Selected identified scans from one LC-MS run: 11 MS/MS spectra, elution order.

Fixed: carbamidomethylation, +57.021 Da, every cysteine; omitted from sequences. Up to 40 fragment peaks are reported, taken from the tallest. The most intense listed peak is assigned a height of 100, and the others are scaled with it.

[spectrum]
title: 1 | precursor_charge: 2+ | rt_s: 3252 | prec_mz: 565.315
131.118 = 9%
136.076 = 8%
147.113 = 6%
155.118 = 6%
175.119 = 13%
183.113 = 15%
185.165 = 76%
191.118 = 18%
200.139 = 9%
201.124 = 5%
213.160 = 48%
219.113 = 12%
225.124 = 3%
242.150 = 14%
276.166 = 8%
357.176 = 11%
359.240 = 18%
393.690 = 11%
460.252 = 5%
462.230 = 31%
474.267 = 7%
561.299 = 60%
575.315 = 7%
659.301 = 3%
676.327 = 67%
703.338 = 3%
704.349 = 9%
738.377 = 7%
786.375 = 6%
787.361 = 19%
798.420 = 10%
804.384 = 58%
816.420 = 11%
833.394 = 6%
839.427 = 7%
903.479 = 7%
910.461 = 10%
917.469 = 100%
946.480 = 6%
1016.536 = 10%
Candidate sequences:
1. LVLQDVGERT 99%
PTMs: none; Formula: C48H84N14O17; Monoisotopic mass: 1128.6139 Da; Share of listed intensity explained: 71%
Marked peaks:
mz,ion
276.17,y2 +RT
462.23,y4 +GE
561.30,y5 +V
676.33,y6 +D
804.38,y7 +Q
917.47,y8 +L
1016.54,y9 +V
213.16,b2 +LV
659.30,y6-NH3
786.38,y7-H2O
787.36,y7-NH3
393.69,y7-H2O²⁺
185.17,a2
242.15,internal-LQ
357.18,internal-LQD

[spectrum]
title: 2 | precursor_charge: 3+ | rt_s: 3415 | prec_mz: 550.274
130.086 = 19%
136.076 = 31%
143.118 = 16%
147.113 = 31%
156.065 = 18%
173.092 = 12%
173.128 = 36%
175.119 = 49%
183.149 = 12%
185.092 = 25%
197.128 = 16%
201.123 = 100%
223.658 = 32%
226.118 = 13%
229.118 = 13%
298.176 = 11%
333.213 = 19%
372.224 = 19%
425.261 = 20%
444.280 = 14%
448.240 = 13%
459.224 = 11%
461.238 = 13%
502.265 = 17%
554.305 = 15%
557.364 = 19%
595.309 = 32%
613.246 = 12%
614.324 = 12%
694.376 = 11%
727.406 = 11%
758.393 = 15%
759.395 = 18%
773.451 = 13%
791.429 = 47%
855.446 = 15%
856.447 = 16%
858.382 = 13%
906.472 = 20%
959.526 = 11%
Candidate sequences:
1. DLQEDKEPVFDSVK 99%
PTMs: none; Formula: C72H113N17O27; Monoisotopic mass: 1647.7992 Da; Share of listed intensity explained: 39%
Marked peaks:
mz,ion
147.11,y1 +K
333.21,y3 +SV
448.24,y4 +D
595.31,y5 +F
694.38,y6 +V
791.43,y7 +P
229.12,b2 +DL
858.38,b7
130.09,y1-NH3
758.39,y13-H2O²⁺
201.12,a2
459.22,internal-PVFD

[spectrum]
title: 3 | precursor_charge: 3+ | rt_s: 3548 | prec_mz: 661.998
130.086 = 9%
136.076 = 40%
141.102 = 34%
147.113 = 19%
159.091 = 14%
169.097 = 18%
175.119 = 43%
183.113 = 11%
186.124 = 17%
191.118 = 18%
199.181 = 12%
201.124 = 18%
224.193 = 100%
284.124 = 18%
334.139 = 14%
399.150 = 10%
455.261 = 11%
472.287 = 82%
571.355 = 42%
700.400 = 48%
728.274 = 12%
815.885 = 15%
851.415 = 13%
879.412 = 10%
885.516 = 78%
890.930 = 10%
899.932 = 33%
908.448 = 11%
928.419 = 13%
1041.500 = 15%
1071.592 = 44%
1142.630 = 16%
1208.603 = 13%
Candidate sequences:
1. GKPADDEEAWGKEVPSLR 99%
PTMs: none; Formula: C86H134N24O30; Monoisotopic mass: 1982.9698 Da; Share of listed intensity explained: 63%
Marked peaks:
mz,ion
175.12,y1 +R
472.29,y4 +PSL
571.36,y5 +V
700.40,y6 +E
885.52,y8 +GK
1071.59,y9 +W
1142.63,y10 +A
815.89,y14²⁺
851.42,y15²⁺ +A
899.93,y16²⁺ +P
186.12,b2 +GK
455.26,y4-NH3
890.93,y16-H2O²⁺
169.10,b2-NH3
284.12,b6-NH3²⁺
183.11,internal-SL-H2O
201.12,internal-SL
399.15,internal-PADD
159.09,immonium W

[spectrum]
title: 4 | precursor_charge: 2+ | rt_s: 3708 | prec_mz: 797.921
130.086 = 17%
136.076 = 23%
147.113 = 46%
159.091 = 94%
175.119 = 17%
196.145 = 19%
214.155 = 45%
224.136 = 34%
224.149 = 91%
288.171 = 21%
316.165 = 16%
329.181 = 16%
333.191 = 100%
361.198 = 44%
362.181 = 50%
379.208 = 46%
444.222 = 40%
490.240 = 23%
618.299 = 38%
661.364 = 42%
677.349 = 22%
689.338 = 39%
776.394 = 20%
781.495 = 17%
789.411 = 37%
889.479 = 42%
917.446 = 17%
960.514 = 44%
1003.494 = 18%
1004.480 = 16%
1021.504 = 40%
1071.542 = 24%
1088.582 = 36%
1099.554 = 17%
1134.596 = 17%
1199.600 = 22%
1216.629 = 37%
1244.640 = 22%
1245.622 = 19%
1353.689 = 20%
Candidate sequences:
1. QIHQQALDSLQWK 99%
PTMs: none; Formula: C71H111N21O21; Monoisotopic mass: 1593.8263 Da; Share of listed intensity explained: 85%
Marked peaks:
mz,ion
147.11,y1 +K
333.19,y2 +W
661.36,y5 +SLQ
776.39,y6 +D
889.48,y7 +L
960.51,y8 +A
1088.58,y9 +Q
1216.63,y10 +Q
1353.69,y11 +H
677.35,y11²⁺
379.21,b3 +QIH
1021.50,b9
1134.60,b10 +L
130.09,y1-NH3
316.17,y2-NH3
444.22,y3-NH3
1071.54,y9-NH3
1199.60,y10-NH3
224.14,b2-H2O
361.20,b3-H2O
362.18,b3-NH3
490.24,b4-NH3
618.30,b5-NH3
689.34,b6-NH3
917.45,b8-NH3
1003.49,b9-H2O
1004.48,b9-NH3
1244.64,b11-H2O
1245.62,b11-NH3
214.16,a2
789.41,p-NH3²⁺
329.18,internal-SLQ
159.09,immonium W

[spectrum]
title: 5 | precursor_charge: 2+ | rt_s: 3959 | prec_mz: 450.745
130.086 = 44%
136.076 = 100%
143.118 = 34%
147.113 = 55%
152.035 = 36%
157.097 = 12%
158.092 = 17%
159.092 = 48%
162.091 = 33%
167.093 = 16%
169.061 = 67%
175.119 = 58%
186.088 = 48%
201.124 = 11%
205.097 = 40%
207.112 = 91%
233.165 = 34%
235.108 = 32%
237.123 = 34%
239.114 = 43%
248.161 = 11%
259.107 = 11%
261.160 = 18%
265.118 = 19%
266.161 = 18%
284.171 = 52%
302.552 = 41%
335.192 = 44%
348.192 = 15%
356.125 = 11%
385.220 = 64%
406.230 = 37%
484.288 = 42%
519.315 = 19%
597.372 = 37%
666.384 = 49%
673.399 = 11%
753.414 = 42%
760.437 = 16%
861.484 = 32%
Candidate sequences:
1. FSFLASTK 99%
PTMs: none; Formula: C43H65N9O12; Monoisotopic mass: 899.4753 Da; Share of listed intensity explained: 30%
Marked peaks:
mz,ion
147.11,y1 +K
248.16,y2 +T
335.19,y3 +S
406.23,y4 +A
519.32,y5 +L
666.38,y6 +F
753.41,y7 +S
235.11,b2 +FS
130.09,y1-NH3
207.11,a2
348.19,internal-SFL

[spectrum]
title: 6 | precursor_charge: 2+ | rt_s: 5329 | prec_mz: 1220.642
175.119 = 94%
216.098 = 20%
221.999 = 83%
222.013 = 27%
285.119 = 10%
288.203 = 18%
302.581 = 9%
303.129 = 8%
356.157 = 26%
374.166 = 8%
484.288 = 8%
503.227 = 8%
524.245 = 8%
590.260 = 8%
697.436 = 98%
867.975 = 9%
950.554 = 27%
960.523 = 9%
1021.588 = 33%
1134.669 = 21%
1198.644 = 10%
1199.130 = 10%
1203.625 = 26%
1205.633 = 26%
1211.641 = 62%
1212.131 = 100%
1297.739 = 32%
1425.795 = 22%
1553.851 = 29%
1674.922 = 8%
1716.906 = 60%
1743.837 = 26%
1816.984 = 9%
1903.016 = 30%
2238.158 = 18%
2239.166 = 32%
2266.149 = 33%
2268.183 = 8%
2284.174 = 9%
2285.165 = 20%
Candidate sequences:
1. SQSAFSVYQQYLANRPVNVLR 90%
PTMs: none; Formula: C109H170N32O32; Monoisotopic mass: 2439.2659 Da; Share of listed intensity explained: 76%
Marked peaks:
mz,ion
175.12,y1 +R
288.20,y2 +L
697.44,y6
960.52,y16²⁺
216.10,b2 +SQ
303.13,b3 +S
374.17,b4 +A
1743.84,b15
2266.15,b20
484.29,y4-NH3
950.55,y8-NH3
1021.59,y9-NH3
1134.67,y10-NH3
1297.74,y11-NH3
1425.80,y12-NH3
1553.85,y13-NH3
1716.91,y14-NH3
1903.02,y16-NH3
285.12,b3-H2O
356.16,b4-H2O
503.23,b5-H2O
590.26,b6-H2O
2238.16,a20
1211.64,p-H2O²⁺
1212.13,p-NH3²⁺
2239.17,a20 13C

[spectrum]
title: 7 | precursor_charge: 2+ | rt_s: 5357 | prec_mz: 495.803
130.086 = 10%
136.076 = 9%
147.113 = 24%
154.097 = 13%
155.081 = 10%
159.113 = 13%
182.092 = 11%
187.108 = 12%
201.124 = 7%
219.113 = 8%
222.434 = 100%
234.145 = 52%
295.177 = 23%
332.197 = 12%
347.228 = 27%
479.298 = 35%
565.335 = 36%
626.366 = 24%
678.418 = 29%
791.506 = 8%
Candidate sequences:
1. QALLAFLSK 99%
PTMs: none; Formula: C47H79N11O12; Monoisotopic mass: 989.5910 Da; Share of listed intensity explained: 66%
Marked peaks:
mz,ion
147.11,y1 +K
234.15,y2 +S
347.23,y3 +L
565.34,y5 +AF
678.42,y6 +L
791.51,y7 +L
130.09,y1-NH3
182.09,b2-H2O
295.18,b3-H2O
479.30,b5-H2O
626.37,b6-H2O
201.12,internal-LS
219.11,internal-AF
332.20,internal-LAF

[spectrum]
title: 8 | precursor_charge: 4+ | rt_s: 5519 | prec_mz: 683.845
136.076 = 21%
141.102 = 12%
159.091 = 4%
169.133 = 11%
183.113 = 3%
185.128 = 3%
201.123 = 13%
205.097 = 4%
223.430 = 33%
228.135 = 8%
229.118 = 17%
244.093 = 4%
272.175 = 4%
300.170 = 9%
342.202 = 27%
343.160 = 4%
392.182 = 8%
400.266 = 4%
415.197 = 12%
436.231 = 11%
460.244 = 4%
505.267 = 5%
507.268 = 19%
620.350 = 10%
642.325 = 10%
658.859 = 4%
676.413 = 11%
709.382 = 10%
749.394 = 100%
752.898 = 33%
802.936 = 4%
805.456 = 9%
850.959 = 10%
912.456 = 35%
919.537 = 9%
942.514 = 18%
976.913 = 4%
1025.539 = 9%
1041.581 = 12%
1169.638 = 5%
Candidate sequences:
1. LWDINM[Oxidation]DSGPVATFQVHEYLRPK 98%
PTMs: oxidation on M6; Formula: C124H186N32O36S; Monoisotopic mass: 2731.3428 Da; Share of listed intensity explained: 26%
Marked peaks:
mz,ion
400.27,y3 +RPK
676.41,y5 +YL
805.46,y6 +E
942.51,y7 +H
1041.58,y8 +V
1169.64,y9 +Q
658.86,y10²⁺ +F
709.38,y11²⁺ +T
300.17,b2 +LW
415.20,b3 +D
642.33,b5 +IN
272.18,a2
343.16,internal-DIN
136.08,immonium Y
159.09,immonium W

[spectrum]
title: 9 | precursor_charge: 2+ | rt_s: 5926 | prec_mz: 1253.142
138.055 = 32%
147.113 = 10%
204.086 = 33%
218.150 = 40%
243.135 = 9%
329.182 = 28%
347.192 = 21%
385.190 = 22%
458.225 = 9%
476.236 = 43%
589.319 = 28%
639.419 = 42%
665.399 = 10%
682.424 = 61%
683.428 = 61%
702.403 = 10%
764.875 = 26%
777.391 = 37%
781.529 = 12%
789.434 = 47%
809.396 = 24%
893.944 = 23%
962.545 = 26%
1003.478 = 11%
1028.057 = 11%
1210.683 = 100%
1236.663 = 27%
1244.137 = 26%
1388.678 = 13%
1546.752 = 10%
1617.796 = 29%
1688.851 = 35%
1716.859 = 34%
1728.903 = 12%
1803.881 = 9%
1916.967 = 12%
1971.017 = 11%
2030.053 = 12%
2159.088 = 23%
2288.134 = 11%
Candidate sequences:
1. FSSEIGRPENTGLSAAVSLLEEAK 99%
PTMs: none; Formula: C108H177N29O39; Monoisotopic mass: 2504.2758 Da; Share of listed intensity explained: 56%
Marked peaks:
mz,ion
147.11,y1 +K
218.15,y2 +A
347.19,y3 +E
476.24,y4 +E
589.32,y5 +L
702.40,y6 +L
789.43,y7 +S
1728.90,y17
1028.06,y20²⁺ +IGR
777.39,b7
1003.48,b9 +PE
1388.68,b13
1546.75,b15 +SA
1617.80,b16 +A
809.40,b16²⁺
1716.86,b17 +V
1803.88,b18 +S
1916.97,b19 +L
2030.05,b20 +L
2159.09,b21 +E
2288.13,b22 +E
329.18,y3-H2O
458.23,y4-H2O
764.88,b15-H2O²⁺
1688.85,a17
1244.14,p-H2O²⁺
243.14,internal-EI

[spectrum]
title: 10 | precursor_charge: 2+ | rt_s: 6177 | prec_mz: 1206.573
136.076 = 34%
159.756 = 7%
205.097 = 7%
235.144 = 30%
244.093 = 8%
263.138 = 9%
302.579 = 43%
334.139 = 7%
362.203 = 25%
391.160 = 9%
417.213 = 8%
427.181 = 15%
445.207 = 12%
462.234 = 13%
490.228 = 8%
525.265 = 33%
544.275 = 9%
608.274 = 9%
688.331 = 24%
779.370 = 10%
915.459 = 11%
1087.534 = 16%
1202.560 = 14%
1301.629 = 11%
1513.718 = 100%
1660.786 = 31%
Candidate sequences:
1. YVFGEGVFPDVDATNLYYGGTK 90%
PTMs: none; Formula: C113H158N24O35; Monoisotopic mass: 2411.1321 Da; Share of listed intensity explained: 77%
Marked peaks:
mz,ion
362.20,y4
525.27,y5 +Y
688.33,y6 +Y
915.46,y8 +NL
1087.53,y10 +AT
1202.56,y11 +D
1301.63,y12 +V
1513.72,y14 +PD
1660.79,y15 +F
263.14,b2 +YV
235.14,a2
205.10,internal-FG
244.09,internal-GEG
334.14,internal-FGE
391.16,internal-FGEG
427.18,internal-PDVD
136.08,immonium Y

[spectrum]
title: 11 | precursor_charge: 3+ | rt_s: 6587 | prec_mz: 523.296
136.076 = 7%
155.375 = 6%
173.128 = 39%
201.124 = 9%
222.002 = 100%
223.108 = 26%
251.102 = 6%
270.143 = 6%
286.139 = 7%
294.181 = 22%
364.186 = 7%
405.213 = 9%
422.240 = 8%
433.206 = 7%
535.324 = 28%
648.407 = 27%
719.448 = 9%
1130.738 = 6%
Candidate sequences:
1. TVSYLGDLALLQFK 90%
PTMs: none; Formula: C74H118N16O21; Monoisotopic mass: 1566.8657 Da; Share of listed intensity explained: 66%
Marked peaks:
mz,ion
294.18,y2 +FK
422.24,y3 +Q
535.32,y4 +L
648.41,y5 +L
719.45,y6 +A
201.12,b2 +TV
405.21,y3-NH3
270.14,b3-H2O
433.21,b4-H2O
173.13,a2
223.11,internal-SY-CO
251.10,internal-SY
286.14,internal-LGD
364.19,internal-SYL
136.08,immonium Y

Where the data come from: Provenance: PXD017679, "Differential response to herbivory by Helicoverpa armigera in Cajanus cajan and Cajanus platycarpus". This one is from Cajanus cajan. Recorded for this sample: material: leaf. Digest: trypsin. Mass spectrometer used: Q Exactive HF.